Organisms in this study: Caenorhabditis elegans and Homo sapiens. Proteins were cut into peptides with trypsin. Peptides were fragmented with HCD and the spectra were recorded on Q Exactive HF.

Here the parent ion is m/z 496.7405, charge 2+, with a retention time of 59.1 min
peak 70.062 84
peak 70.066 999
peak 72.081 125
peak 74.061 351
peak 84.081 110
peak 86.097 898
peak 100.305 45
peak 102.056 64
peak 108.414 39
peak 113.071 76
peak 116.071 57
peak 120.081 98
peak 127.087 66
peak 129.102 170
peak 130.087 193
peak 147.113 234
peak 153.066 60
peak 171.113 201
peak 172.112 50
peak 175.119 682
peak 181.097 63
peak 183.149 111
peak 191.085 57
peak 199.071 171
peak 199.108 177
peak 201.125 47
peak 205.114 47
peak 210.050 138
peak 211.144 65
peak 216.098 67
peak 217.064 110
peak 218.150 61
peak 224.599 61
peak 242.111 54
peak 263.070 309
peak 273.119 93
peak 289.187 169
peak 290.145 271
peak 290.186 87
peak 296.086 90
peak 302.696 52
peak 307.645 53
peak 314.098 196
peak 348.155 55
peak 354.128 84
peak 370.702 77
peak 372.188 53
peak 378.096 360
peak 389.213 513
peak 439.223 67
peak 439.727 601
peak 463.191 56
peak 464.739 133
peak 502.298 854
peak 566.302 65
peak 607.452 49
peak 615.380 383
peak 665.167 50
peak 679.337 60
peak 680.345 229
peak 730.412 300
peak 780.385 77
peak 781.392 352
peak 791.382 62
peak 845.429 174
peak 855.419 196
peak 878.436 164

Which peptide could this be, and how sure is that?
M(+15.99)DDILVDR
Posterior probability: 99%

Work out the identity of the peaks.
72.081 is imm. V; 86.097 is imm. L/I; 175.119 is y1; 199.071 is b2-64; 263.070 is b2; 273.119 is y2-17; 290.145 is y2; 314.098 is b3-64; 372.188 is y3-17; 378.096 is b3; 389.213 is y3; 464.739 is p-64^2; 502.298 is y4; 615.380 is y5; 730.412 is y6; 845.429 is y7

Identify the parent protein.
NADH dehydrogenase [ubiquinone] 1 alpha subcomplex subunit 10, mitochondrial (nuo-4, Q21233, Caenorhabditis elegans), residues 106 to 113.

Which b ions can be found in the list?
b2 and b3.

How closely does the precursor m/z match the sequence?
The m/z calculates to 496.7395, so the error is +2.0 ppm.